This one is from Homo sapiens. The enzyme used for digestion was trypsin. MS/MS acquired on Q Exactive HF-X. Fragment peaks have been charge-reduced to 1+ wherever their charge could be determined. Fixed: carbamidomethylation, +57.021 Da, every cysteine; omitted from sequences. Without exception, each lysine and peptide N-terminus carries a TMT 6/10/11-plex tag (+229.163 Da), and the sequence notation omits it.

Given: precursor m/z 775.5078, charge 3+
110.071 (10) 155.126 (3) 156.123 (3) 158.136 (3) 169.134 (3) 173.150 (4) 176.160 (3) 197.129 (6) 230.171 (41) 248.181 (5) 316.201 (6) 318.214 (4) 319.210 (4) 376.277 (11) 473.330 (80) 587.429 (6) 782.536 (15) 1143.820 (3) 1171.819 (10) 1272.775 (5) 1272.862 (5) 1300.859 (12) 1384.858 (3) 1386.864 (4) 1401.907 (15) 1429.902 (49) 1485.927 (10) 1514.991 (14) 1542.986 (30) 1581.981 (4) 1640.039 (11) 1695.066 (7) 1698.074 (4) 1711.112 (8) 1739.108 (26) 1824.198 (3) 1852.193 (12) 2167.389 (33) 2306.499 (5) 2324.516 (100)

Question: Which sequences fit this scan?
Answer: KLNKEELPVIPK - firm, 99%

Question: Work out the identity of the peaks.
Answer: 169.134 (int. PV-CO); 197.129 (int. PV); 230.171 (intact tag); 376.277 (y_1); 473.330 (y_2); 587.429 (b_1); 782.536 (y_5); 1143.820 (a_4); 1171.819 (b_4); 1272.862 (a_5); 1300.859 (b_5); 1401.907 (a_6); 1429.902 (b_6); 1514.991 (a_7); 1542.986 (b_7); 1640.039 (b_8); 1711.112 (a_9); 1739.108 (b_9); 1824.198 (a_10); 1852.193 (b_10); 2324.516 (precursor)

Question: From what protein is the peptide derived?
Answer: Coiled-coil domain-containing protein 86 (CCDC86, Q9H6F5), residues 226 to 237.

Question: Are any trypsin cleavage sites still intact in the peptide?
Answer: 2: after K1 and K4.